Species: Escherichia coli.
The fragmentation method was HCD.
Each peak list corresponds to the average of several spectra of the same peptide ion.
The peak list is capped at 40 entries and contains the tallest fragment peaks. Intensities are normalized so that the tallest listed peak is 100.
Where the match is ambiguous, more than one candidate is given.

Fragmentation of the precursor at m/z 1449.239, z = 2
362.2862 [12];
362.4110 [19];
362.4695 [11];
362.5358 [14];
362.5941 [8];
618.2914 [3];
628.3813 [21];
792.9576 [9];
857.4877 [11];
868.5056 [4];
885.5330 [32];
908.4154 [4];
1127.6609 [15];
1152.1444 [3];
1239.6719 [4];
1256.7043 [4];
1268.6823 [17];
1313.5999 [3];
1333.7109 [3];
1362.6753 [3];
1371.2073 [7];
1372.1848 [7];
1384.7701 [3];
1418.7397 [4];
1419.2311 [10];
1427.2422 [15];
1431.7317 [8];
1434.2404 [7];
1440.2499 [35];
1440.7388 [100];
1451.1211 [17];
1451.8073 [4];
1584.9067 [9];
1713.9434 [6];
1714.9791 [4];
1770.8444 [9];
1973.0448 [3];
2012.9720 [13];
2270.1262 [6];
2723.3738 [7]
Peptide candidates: {"MTESFAQLFEESLKEIETRPGSIVR": 0.90}
Elemental formula: C127H205N33O42S
Theoretical neutral mass: 2896.4641 Da
Share of listed intensity explained: 66%
Backbone bonds with an ion: 10 of 24
Protein match: Small ribosomal subunit protein bS1 (rpsA, P0AG67)
Species: Escherichia coli
Labelled peaks: y6 628.3813, y8 885.5330, y10 1127.6609, y11 1256.7043, y12 1384.7701, y14 1584.9067, y14++ 792.9576, y15 1713.9434, y15++ 857.4877, y22++ 1268.6823, b8 908.4154, b11 1313.5999, b15 1770.8444, b17 2012.9720, b19 2270.1262, b24 2723.3738, y8-NH3 868.5056, y11-NH3 1239.6719, y17-NH3 1973.0448, prec-H2O++ 1440.2499, prec-NH3++ 1440.7388